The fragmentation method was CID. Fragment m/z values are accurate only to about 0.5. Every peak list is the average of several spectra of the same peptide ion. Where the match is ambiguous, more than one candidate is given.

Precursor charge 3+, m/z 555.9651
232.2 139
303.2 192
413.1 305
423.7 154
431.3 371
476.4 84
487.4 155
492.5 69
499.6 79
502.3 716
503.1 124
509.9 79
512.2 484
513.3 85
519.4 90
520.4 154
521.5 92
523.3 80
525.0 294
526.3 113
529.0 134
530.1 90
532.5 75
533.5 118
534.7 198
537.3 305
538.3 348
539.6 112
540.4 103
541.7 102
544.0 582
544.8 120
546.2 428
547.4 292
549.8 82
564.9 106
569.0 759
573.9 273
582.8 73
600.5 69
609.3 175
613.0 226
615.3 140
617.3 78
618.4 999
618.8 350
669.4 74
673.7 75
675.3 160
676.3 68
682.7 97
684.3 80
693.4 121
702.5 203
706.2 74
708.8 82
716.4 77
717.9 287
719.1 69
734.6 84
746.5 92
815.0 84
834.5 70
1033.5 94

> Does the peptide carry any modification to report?
No modifications to list.

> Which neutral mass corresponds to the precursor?
It is 1664.873 Da, since (m/z − 1.00728) × 3 gives that value.

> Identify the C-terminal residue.
Arginine (R)

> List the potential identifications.
ESTIVYSALSLAQAGR (0.99)

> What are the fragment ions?
y(12) 2+ or b(12) 2+ = 618.4, y(11) 2+ = 569.0, y(5) = 502.3, y(4) or b(4) = 431.3, b(14) 2+ = 717.9, b(11)-H2O 2+ = 573.9, y(7) = 702.5, y(3) = 303.2, b(6)-H2O or y(13) 2+ = 675.3, y(10) 2+ = 487.4, y(6) = 615.3, y(2) = 232.2, y(5) M+1 = 503.1, b(6) = 693.4, b(10) 2+ = 526.3, b(13) 2+ = 682.7, b(15) 2+ = 746.5, y(14)-H2O 2+ = 716.4, b(11) 2+ = 582.8

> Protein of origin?
N-terminal acetyltransferase B complex subunit arm1 (arm1, Q9Y809), residues 8 to 23.

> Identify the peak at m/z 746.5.
The ion b(15) 2+ accounts for m/z 746.5: the first 15 residues (ESTIVYSALSLAQAG), charge 2+.

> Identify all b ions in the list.
b6, b10, b11, b13, b14 and b15.

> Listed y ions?
y2, y3, y5, y6, y7, y10 and y11.